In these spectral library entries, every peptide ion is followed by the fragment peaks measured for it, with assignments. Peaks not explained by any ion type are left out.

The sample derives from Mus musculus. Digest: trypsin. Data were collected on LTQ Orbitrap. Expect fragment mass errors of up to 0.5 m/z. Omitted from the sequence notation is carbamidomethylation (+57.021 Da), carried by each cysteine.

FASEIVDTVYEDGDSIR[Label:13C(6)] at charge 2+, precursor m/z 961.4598
944.6: I = 100 "b9-H2O"
278.2: I = 23 "a3"
553.3: I = 22 "y5"
1275.5: I = 20 "y11"
797.6: I = 15 "y7"
381.3: I = 14 "y3"
668.4: I = 12 "y6"
1374.8: I = 11 "y12"
1160.7: I = 9 "y10"
1059.4: I = 8 "y9"
762.3: I = 6 "b7"
1541.6: I = 5 "b14"
629.3: I = 5 "b6-H2O"
1356.7: I = 5 "y12-H2O"
1257.5: I = 5 "y11-H2O"
1741.6: I = 4 "b16"
1125.3: I = 4 "b10"
554.4: I = 4 "y5 iso1"
1723.8: I = 4 "b16-H2O"
1487.9: I = 4 "y13"
548.4: I = 4 "b5"
1254.6: I = 3 "b11"
669.5: I = 3 "y6 iso1"
496.3: I = 3 "y4"
P(correct): 99%